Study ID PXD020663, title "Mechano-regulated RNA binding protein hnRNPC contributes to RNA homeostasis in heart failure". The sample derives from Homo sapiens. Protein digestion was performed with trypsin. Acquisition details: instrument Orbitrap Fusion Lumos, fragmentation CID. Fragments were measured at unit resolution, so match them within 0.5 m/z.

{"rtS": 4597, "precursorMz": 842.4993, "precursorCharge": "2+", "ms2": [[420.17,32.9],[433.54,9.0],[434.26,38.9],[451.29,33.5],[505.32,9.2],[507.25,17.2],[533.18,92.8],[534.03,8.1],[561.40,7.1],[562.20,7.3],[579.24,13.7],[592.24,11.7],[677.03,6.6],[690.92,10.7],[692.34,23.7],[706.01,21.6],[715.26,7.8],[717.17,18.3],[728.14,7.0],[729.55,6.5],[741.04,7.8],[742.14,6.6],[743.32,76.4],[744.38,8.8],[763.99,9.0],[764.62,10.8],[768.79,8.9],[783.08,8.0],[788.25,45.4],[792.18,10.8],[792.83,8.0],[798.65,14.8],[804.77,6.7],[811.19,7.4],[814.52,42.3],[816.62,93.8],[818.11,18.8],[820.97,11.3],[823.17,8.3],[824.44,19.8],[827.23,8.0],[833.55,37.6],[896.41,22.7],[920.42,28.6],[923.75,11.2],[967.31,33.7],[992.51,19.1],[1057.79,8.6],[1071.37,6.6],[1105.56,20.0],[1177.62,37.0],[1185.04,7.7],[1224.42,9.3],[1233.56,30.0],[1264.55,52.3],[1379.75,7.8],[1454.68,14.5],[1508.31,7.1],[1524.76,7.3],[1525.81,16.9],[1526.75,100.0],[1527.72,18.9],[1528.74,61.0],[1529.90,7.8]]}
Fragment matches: 420.17 b1, 451.29 y1, 507.25 b2, 561.40 y2-H2O, 562.20 y2-NH3, 579.24 y2, 692.34 y3, 717.17 b4, 788.25 b5, 827.23 b6-H2O, 833.55 precursor-H2O²⁺, 896.41 y5, 967.31 y6, 992.51 b7, 1105.56 b8, 1177.62 y8, 1233.56 b9, 1264.55 y9
Best hit: (tmtpro)-DSPIAGFLQK(tmtpro), probability 99%
Modifications: a TMTpro tag on the N-terminus and a TMTpro tag on K10; Chemical formula: C65[13C]14H128N14[15N]4O21; Monoisotopic mass: 1682.9853 Da; Explained intensity: 33%; Bond coverage: 7 of 9; Taxon: Homo sapiens